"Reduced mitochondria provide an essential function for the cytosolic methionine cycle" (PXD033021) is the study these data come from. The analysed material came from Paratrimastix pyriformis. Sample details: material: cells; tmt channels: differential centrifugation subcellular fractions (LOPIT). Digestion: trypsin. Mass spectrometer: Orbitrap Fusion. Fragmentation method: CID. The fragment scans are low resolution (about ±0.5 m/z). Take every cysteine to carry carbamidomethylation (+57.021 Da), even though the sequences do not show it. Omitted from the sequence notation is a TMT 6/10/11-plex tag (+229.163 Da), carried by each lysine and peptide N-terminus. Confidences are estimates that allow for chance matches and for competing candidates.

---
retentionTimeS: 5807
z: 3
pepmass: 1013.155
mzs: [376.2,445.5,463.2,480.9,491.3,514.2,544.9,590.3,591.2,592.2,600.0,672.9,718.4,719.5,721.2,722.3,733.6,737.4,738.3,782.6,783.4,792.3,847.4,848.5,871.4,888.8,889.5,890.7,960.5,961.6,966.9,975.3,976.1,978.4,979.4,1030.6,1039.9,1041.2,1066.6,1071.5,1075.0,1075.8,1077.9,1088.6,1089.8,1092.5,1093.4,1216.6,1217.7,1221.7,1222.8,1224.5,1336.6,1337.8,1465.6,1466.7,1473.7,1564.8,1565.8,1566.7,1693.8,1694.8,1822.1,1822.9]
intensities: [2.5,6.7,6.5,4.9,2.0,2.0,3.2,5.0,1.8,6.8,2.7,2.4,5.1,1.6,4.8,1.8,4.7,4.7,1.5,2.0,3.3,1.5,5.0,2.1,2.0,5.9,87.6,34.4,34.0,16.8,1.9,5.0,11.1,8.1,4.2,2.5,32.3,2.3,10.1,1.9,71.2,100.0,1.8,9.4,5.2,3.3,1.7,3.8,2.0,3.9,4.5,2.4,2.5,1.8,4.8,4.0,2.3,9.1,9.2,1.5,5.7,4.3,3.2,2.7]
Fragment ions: y1 at 376.2, y3 at 592.2, y4 at 721.2, y6 at 889.5, y7 at 960.5, y7^2 at 480.9, y8 at 1088.6, y8^2 at 544.9, y9 at 1216.6, y10^2 at 672.9, y11 at 1473.7, y11^2 at 737.4, y19^2 at 1224.5, b2 at 491.3, b3 at 590.3, b4 at 718.4, b5 at 847.4, b6 at 978.4, b7 at 1092.5, b8 at 1221.7, b9 at 1336.6, b10 at 1465.6, b11 at 1564.8, b12 at 1693.8, b15^2 at 1039.9, b16^2 at 1075.0, b3 M+1 at 591.2, b4 M+1 at 719.5, y4 M+1 at 722.3, b5 M+1 at 848.5, y7 M+1 at 961.6, b6 M+1 at 979.4, y8 M+1 at 1089.8, b7 M+1 at 1093.4, y9 M+1 at 1217.7, b9 M+1 at 1337.8, b10 M+1 at 1466.7, b11 M+1 at 1565.8, b12 M+1 at 1694.8
Ranked matches:
1. NFVQEMNEDEVEQQQAPAEESK - secure
Mods: only the fixed ones | Monoisotopic mass: 3036.4388 Da | Explained intensity: 63% | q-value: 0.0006 | From protein: Dual adapter for phosphotyrosine and 3-phosphotyrosine and 3-phosphoinositide (PAPYR_9244, A0ABQ8UCJ1) | Residues: 193-214 | Neutral mass: 3036.443 Da | Specificity: one end was not made by the enzyme